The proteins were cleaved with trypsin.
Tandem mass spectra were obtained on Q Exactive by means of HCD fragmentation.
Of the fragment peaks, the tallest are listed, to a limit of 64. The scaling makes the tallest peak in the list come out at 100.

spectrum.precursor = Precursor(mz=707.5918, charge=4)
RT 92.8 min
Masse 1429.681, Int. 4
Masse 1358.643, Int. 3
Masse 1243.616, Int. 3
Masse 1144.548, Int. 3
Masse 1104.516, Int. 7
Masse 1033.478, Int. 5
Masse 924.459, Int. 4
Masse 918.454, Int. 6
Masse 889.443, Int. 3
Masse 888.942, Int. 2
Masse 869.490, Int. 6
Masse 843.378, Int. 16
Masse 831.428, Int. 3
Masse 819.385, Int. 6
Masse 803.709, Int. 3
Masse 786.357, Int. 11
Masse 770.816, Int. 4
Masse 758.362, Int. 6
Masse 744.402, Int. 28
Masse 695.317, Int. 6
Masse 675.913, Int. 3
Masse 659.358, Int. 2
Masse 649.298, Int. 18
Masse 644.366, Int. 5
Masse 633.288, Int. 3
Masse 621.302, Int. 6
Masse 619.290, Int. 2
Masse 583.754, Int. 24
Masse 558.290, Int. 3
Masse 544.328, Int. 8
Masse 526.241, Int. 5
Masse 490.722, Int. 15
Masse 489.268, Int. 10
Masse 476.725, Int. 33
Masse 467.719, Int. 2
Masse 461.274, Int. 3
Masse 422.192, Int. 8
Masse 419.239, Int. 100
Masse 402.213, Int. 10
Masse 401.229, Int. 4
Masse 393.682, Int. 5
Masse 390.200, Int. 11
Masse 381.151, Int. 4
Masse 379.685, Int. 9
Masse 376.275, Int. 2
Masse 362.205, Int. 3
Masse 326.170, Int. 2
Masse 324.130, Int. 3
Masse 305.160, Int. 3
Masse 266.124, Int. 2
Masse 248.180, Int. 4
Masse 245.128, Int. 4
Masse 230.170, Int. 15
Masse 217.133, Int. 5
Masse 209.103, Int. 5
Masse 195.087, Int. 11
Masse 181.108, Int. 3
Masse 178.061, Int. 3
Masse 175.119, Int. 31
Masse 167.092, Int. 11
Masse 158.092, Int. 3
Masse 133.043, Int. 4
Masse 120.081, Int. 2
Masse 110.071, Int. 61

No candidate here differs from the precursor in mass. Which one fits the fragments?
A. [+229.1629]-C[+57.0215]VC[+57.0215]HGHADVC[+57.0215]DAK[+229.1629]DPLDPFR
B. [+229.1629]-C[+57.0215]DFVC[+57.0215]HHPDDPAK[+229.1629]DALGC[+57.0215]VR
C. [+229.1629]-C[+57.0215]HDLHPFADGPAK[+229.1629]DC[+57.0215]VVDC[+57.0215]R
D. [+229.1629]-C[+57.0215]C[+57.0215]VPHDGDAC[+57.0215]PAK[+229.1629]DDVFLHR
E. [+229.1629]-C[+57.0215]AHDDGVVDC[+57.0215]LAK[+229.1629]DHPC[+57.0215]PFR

(A)

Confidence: 99%
Interpreted peaks: 110.071 imm(H) | 120.081 imm(F) | 133.043 imm(C(cam)) | 158.092 y1-NH3 | 167.092 internal-HG-CO | 175.119 y1 | 181.108 internal-HA-CO | 195.087 internal-HG | 209.103 internal-HA | 217.133 internal-PF-CO | 230.170 tag ion | 245.128 internal-PF | 266.124 internal-GHA | 305.160 y2-NH3 | 324.130 internal-HAD | 326.170 internal-DPL | 362.205 a1 | 381.151 internal-GHAD | 390.200 b1 | 393.682 b4 2+ | 401.229 y3-H2O | 402.213 y3-NH3 | 419.239 y3 | 422.192 b5 2+ | 461.274 a2 | 489.268 b2 | 490.722 b6 2+ | 526.241 b7 2+ | 544.328 internal-DAK[+229.1629] | 583.754 b8 2+ | 621.302 a3 | 633.288 b9 2+ | 644.366 y9 2+ | 649.298 b3 | 659.358 internal-DAK[+229.1629]D | 695.317 b14 3+ | 744.402 y6 | 758.362 a4 | 770.816 b11 2+ | 786.357 b4 | 803.709 b17 3+ | 831.428 y12 2+ | 843.378 b5 | 888.942 y13 2+ | 889.443 y13 2+ isotope | 924.459 y14 2+